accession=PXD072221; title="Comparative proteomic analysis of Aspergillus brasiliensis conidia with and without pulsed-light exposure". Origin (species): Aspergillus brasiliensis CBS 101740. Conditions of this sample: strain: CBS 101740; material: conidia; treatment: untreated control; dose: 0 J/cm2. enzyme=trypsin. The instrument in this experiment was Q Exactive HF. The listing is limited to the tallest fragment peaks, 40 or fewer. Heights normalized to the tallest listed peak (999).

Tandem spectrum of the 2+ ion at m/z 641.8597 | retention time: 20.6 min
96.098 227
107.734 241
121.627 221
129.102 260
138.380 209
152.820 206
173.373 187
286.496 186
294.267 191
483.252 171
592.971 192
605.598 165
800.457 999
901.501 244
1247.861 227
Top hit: GPNLTPISAEKR
Probability: 60%
Peak annotations:
  800.46 y7
  901.50 y8
  483.25 b5